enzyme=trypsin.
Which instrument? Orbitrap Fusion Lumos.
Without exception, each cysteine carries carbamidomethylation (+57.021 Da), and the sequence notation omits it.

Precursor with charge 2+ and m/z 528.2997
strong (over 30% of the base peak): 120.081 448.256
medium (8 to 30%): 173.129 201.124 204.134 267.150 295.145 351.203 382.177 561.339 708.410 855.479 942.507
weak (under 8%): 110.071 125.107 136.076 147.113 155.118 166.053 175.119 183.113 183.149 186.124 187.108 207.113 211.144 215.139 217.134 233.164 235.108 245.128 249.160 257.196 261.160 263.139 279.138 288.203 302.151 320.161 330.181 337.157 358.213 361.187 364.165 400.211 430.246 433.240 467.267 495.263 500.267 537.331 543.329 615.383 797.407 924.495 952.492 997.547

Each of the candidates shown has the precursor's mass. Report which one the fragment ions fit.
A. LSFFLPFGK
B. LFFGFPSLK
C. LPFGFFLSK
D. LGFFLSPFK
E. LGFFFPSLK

A, peptide LSFFLPFGK.

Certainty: 99%
Matched peaks: y1 at 147.113, y2 at 204.134, y3 at 351.203, y4 at 448.256, y5 at 561.339, y6 at 708.410, y7 at 855.479, y8 at 942.507, b2 at 201.124, b4 at 495.263, y2-H2O at 186.124, y2-NH3 at 187.108, y4-H2O at 430.246, y8-H2O at 924.495, b2-H2O at 183.113, b3-H2O at 330.181, a2 at 173.129, a4 at 467.267, int LP-CO at 183.149, int SF-CO at 207.113, int LP at 211.144, int PF-CO at 217.134, int FL-CO at 233.164, int SF at 235.108, int PF at 245.128, int FL at 261.160, int FF-CO at 267.150, int FF at 295.145, int PFG at 302.151, int FLP at 358.213, int SFF-H2O at 364.165, int SFF at 382.177, imm. F at 120.081